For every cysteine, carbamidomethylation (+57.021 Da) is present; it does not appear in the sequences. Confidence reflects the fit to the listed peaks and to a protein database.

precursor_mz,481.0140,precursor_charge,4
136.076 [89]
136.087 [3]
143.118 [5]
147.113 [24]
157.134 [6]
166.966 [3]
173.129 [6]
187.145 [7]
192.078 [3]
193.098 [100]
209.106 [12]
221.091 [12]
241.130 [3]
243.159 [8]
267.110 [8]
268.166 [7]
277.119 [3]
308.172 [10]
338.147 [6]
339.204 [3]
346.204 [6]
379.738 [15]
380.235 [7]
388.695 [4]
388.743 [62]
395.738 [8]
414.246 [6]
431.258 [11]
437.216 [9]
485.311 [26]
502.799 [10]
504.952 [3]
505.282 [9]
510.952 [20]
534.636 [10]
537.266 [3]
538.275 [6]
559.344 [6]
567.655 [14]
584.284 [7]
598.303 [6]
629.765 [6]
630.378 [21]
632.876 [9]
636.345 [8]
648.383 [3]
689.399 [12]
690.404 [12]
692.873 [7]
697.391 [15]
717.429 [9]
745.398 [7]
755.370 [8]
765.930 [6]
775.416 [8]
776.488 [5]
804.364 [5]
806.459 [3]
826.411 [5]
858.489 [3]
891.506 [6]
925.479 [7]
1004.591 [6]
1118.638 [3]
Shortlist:
  GYVAHEFILDTRPFKK	almost certain
Mass error: +0.6 ppm | Matched intensity: 61% | Cleavages seen: 10 of 15 | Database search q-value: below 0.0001 | From protein: Glycine dehydrogenase (decarboxylating), mitochondrial (Gldc, Q91W43) | Protein's organism: Mus musculus | Measured neutral mass: 1920.027 Da | Order not shown by the fragments: G1-Y2, T11-K15
Fragment assignments:
136.08,immonium Y
147.11,y1+
193.10,a2+
221.09,b2+
267.11,internal HE
277.12,internal EF
308.17,internal VAH
338.15,internal AHE
379.74,y6-H2O++
380.24,y6-NH3++
388.74,y6++
437.22,internal VAHE
502.80,y8++
510.95,y12+++
534.64,y13+++
559.34,y9++
567.66,y14+++
632.88,y10++
697.39,y11++
765.93,y12++
776.49,y6+
804.36,b7+
891.51,y7+
1004.59,y8+

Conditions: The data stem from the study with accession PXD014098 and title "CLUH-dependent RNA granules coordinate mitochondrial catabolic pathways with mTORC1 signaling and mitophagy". Source species: Mus musculus. Recorded for this sample: material: primary hepatocytes; genotype: liver-specific Cluh knockout. Protease for the digest: trypsin. MS2 spectra: HCD, acquired on Q Exactive.